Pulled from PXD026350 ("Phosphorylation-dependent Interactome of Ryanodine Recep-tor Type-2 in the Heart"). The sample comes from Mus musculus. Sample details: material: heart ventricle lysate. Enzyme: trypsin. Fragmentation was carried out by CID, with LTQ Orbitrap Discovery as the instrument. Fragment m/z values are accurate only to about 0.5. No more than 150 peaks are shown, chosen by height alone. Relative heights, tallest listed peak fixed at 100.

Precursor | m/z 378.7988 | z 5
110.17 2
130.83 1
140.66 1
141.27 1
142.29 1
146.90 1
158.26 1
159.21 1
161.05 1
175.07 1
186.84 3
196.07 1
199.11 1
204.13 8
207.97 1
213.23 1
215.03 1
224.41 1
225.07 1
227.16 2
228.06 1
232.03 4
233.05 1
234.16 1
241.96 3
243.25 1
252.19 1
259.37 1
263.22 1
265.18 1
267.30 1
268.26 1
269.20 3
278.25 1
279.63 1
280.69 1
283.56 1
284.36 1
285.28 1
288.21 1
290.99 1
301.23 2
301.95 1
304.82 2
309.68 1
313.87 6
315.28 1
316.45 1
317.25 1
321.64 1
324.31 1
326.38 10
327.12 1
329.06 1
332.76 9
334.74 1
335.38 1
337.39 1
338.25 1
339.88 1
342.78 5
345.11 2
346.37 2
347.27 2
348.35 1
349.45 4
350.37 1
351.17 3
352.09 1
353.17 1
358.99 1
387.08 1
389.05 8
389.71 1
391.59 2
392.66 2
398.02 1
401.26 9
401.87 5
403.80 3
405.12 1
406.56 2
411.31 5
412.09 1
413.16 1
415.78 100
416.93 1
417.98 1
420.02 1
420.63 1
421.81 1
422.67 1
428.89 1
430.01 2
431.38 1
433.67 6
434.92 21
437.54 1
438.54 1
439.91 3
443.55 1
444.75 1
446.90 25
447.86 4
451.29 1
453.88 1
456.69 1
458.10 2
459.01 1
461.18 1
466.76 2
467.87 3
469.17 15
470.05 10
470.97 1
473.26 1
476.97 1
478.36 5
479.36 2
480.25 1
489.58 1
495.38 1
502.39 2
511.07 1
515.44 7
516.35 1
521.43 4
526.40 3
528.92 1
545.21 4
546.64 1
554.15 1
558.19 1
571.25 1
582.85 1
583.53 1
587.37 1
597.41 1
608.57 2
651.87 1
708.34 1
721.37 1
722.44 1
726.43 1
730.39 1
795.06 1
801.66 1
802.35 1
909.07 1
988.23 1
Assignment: C[+57.0215]APEMHLIHAGKGEAIR
Chance of being right: 99%
Calculated mass: 1888.9400 Da
Matched intensity: 16%
Bond coverage: 7 of 16
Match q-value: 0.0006
Taxon: Mus musculus
Residues whose order the peaks leave open: C1-A2, I8-H9, A10-R17
Peak labels: y12+++ 434.92; y8++ 401.26; a2 204.13; y11+++ 389.05; b2 232.03; y14+++ 521.43; b8-H2O++ 467.87; y10++ 526.40; b4 458.10; b4 isotope 459.01